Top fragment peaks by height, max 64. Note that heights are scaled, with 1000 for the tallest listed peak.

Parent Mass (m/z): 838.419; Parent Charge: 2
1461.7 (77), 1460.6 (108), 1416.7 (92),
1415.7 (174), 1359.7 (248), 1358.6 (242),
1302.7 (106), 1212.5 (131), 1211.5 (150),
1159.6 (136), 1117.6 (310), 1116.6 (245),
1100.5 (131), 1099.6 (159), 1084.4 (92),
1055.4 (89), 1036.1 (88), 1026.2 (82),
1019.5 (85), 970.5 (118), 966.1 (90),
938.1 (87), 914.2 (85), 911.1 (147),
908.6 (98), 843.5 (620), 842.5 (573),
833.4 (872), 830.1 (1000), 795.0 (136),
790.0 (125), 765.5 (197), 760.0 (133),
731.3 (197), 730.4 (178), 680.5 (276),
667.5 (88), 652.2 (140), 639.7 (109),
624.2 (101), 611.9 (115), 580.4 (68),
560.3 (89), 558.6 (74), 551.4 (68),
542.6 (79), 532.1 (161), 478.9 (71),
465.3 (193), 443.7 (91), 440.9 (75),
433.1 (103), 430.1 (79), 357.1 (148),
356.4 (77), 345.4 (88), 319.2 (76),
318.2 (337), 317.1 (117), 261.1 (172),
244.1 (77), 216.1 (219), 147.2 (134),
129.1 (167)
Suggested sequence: SQTGWPRGVNQFGNK
Estimated confidence: firm, 99%
Modified residues: none | Molecular formula: C73H110N24O22 | Calculated monoisotopic mass: 1674.8227 Da | Share of listed intensity explained: 40% | Backbone bonds with an ion: 10 of 14 | From protein: Cleavage and polyadenylation specificity factor subunit 5 (Nudt21, Q9CQF3) | Neutral mass: 1674.823 Da | Order not shown by the fragments: R7-Q11
Peak assignments: y1-H2O = 129.1, y1 = 147.2, b2 = 216.1, y2-NH3 = 244.1, y2 = 261.1, b3 = 317.1, y3 = 318.2, b4-NH3 = 357.1, y4 = 465.3, a5 = 532.1, y10²⁺ = 558.6, b5 = 560.3, y12²⁺ = 680.5, b14²⁺ = 765.5, y14²⁺ = 795.0, y9 = 1019.5, y10-NH3 = 1099.6, y10-NH3 M+1 = 1100.5, y10 = 1116.6, b11 = 1211.5, b11 M+1 = 1212.5, y11 = 1302.7, b12 = 1358.6, y12 = 1359.7, b13 = 1415.7, b13 M+1 = 1416.7, y13 = 1460.6, y13 M+1 = 1461.7

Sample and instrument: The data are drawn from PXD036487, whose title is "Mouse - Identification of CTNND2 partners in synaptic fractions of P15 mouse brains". In terms of species, the sample is from Mus musculus. Experimental condition: strain: Swiss; material: brain synaptic membrane fraction; time: postnatal day 15. Digestion was done with trypsin. Peptides were fragmented with HCD and the spectra were recorded on Orbitrap Fusion. Expect fragment mass errors of up to 0.5 m/z.